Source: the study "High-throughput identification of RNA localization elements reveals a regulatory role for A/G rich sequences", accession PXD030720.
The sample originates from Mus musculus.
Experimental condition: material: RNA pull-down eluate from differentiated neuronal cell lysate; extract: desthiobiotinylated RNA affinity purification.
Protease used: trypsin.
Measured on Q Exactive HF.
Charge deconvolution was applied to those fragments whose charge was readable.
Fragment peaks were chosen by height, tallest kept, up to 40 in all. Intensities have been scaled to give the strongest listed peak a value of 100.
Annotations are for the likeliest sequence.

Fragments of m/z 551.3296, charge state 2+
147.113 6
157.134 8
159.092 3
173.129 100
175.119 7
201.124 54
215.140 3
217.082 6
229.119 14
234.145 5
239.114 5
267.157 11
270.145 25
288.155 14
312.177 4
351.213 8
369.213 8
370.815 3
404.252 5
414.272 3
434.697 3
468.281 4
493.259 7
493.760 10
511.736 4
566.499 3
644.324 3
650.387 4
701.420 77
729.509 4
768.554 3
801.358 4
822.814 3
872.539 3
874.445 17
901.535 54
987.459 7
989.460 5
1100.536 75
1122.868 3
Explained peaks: 147.11 [y(1)], 173.13 [a(2)], 201.12 [b(2)], 234.15 [y(2)], 270.15 [b(3)-H2O], 288.16 [b(3)], 351.21 [y(7)(2+)], 369.21 [int PTVA], 404.25 [y(4)], 468.28 [int PTVAV], 701.42 [y(7)], 901.54 [y(9)]
Possible identities:
1. TVSLPTVAVSK, 99%
Mods: none | Calculated monoisotopic mass: 1100.6441 Da | Precursor error: +0.5 ppm | Backbone bonds with an ion: 6 of 10 | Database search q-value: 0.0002 | Protein match: Zinc finger CCCH domain-containing protein 11A (Zc3h11a, Q6NZF1) | Protein positions: 419-429 | Taxon: Mus musculus | Neutral mass: 1100.645 Da | Order not fixed by the main ion series: T1-V2, P5-V7, A8-V9